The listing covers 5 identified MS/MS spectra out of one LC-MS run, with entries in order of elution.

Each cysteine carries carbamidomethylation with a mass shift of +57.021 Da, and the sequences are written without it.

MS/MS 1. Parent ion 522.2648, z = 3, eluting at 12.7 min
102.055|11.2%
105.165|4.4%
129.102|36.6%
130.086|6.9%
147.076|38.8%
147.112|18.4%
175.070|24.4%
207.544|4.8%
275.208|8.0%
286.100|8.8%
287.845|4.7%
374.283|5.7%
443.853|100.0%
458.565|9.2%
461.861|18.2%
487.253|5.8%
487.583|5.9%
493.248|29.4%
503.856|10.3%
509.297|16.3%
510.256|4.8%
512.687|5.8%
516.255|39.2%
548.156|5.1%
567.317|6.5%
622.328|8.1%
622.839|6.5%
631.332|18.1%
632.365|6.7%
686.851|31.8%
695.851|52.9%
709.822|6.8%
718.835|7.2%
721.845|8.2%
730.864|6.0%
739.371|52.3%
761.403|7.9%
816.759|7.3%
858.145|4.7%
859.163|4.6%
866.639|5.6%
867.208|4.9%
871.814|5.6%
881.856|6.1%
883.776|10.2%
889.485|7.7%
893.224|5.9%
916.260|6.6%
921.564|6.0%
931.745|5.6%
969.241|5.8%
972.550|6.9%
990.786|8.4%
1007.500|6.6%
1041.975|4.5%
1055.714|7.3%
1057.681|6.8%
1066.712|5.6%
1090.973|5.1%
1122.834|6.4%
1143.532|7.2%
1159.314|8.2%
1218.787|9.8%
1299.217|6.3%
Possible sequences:
- SSEEDKKEEEVKK [0.90]
Chemical formula: C64H109N17O28
Theoretical neutral mass: 1563.7628 Da
Mass error: +6.2 ppm
Interpreted peaks:
- 102.055: immonium E
- 129.102: y1-H2O+
- 130.086: y1-NH3+
- 147.076: a2+
- 147.112: y1+
- 175.070: b2+
- 275.208: y2+
- 286.100: b3-H2O+
- 374.283: y3+
- 493.248: y12+++
- 509.297: y8++
- 516.255: p-H2O+++
- 622.328: y10-H2O++
- 631.332: y10++
- 632.365: y5+
- 686.851: y11-H2O++
- 695.851: y11++
- 709.822: b12++
- 730.864: y12-NH3++
- 739.371: y12++
- 761.403: y6+
- 889.485: y7+

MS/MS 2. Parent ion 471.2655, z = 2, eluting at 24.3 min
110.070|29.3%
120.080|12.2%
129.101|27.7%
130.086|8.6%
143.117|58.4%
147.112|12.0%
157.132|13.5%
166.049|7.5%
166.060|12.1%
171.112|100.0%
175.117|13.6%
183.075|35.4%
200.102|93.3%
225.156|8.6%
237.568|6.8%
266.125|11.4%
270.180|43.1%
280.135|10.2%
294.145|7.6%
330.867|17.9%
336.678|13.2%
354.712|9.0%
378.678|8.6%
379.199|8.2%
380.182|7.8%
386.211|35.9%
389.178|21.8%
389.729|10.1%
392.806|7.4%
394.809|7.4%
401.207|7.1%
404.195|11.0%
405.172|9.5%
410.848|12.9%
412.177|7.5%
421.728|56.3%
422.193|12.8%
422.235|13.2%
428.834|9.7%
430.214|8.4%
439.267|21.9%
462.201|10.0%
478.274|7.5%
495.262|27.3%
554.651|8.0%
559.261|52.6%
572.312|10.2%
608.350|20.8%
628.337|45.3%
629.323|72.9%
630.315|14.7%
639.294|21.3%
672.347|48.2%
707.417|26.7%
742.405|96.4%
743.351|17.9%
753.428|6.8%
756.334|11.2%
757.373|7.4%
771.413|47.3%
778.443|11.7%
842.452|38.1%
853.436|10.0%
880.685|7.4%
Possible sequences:
- VAVIHQM[Oxidation]K [0.99]
Chemical formula: C41H72N12O11S
Theoretical neutral mass: 940.5164 Da
Mass error: +0.0 ppm
Interpreted peaks:
- 110.070: immonium H
- 129.101: y1-H2O+
- 130.086: y1-NH3+
- 143.117: a2+
- 147.112: y1+
- 171.112: b2+
- 270.180: b3+
- 280.135: y4++
- 294.145: y2+
- 336.678: y5++
- 386.211: y6++
- 389.729: y7-CH4SO++
- 404.195: y3-H2O+
- 421.728: y7++
- 439.267: p-CH4SO++
- 478.274: int VIHQ
- 495.262: y4-CH4SO+
- 559.261: y4+
- 608.350: y5-CH4SO+
- 672.347: y5+
- 707.417: y6-CH4SO+
- 771.413: y6+
- 842.452: y7+

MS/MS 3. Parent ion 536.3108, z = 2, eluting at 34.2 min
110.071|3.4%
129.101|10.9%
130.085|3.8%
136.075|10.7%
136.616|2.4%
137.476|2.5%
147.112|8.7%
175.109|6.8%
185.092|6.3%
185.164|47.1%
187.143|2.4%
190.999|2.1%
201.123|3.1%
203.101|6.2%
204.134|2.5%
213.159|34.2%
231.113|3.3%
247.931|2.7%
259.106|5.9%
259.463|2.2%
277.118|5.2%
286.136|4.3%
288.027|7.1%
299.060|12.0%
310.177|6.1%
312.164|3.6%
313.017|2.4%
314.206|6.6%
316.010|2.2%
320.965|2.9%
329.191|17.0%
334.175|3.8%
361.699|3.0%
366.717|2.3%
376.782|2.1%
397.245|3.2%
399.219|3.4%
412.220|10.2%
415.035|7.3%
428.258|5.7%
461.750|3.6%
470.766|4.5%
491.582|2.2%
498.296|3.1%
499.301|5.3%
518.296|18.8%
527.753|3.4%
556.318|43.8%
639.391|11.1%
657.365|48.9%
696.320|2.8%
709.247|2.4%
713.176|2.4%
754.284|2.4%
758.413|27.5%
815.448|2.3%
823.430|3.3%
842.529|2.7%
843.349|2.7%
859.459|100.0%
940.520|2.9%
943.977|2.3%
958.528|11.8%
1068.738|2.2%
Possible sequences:
- IVTTTGAVPGR [0.99]
Chemical formula: C46H82N14O15
Theoretical neutral mass: 1070.6084 Da
Mass error: -1.3 ppm
Interpreted peaks:
- 185.092: int TT-H2O
- 185.164: a2+
- 201.123: int VT
- 203.101: int TT
- 213.159: b2+
- 312.164: y3-NH3+
- 314.206: b3+
- 329.191: y3+
- 397.245: b4-H2O+
- 428.258: y4+
- 470.766: y10-H2O++
- 499.301: y5+
- 556.318: y6+
- 657.365: y7+
- 758.413: y8+
- 859.459: y9+
- 940.520: y10-H2O+
- 958.528: y10+

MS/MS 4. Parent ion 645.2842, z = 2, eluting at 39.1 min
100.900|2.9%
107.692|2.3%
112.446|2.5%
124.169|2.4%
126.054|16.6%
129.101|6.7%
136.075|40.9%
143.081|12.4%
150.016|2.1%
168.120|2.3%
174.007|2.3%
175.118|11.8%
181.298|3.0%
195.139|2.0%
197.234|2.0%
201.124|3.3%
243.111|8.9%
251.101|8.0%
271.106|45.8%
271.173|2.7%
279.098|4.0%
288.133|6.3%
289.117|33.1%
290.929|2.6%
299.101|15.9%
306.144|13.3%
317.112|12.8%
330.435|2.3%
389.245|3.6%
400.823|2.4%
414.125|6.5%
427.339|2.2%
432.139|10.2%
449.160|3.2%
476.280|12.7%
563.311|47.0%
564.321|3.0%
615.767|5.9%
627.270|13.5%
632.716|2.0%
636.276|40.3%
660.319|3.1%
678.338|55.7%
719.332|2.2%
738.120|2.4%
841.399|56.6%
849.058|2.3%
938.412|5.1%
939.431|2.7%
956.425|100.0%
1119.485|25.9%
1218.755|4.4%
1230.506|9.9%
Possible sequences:
- [Acetyl]-QYDYDSSTIR [0.99]
Chemical formula: C55H80N14O22
Theoretical neutral mass: 1288.5572 Da
Mass error: -2.6 ppm
Interpreted peaks:
- 136.075: immonium Y
- 143.081: a1+
- 175.118: y1+
- 251.101: int YD-CO
- 271.173: y2-NH3+
- 279.098: int YD
- 306.144: a2+
- 317.112: b2-NH3+
- 389.245: y3+
- 432.139: b3-NH3+
- 449.160: b3+
- 476.280: y4+
- 563.311: y5+
- 636.276: p-H2O++
- 660.319: y6-H2O+
- 678.338: y6+
- 841.399: y7+
- 938.412: y8-H2O+
- 956.425: y8+
- 1119.485: y9+

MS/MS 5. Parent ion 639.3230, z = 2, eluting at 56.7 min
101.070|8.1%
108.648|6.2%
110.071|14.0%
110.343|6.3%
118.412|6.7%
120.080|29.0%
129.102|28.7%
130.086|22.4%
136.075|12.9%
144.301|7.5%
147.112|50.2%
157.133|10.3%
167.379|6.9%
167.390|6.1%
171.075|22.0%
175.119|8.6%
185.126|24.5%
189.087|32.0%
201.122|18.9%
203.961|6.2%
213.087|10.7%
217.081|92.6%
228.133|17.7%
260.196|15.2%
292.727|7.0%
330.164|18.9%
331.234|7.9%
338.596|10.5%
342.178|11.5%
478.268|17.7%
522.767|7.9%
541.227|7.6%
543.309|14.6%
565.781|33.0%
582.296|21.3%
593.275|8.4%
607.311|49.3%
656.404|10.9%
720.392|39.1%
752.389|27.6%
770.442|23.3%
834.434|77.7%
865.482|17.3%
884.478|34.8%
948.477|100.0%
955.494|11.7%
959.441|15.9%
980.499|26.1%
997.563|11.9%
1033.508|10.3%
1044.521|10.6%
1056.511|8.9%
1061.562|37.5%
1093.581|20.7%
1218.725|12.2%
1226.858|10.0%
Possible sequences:
- TDLNNLEM[Oxidation]AIK [0.99]
Chemical formula: C53H92N14O20S
Theoretical neutral mass: 1276.6333 Da
Mass error: -1.5 ppm
Interpreted peaks:
- 129.102: y1-H2O+
- 130.086: y1-NH3+
- 147.112: y1+
- 157.133: int AI-CO
- 185.126: int AI
- 189.087: a2+
- 217.081: b2+
- 228.133: int LN
- 260.196: y2+
- 330.164: b3+
- 331.234: y3+
- 342.178: int LNN
- 478.268: y4+
- 522.767: y9-NH3++
- 541.227: b5-NH3+
- 543.309: y5-CH4SO+
- 607.311: y5+
- 720.392: y6+
- 770.442: y7-CH4SO+
- 834.434: y7+
- 884.478: y8-CH4SO+
- 948.477: y8+
- 997.563: y9-CH4SO+
- 1061.562: y9+

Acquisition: Organism: Homo sapiens. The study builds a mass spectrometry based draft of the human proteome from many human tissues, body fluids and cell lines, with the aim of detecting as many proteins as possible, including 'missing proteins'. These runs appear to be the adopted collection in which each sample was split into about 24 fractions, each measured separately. The digestion used trypsin. These are HCD spectra.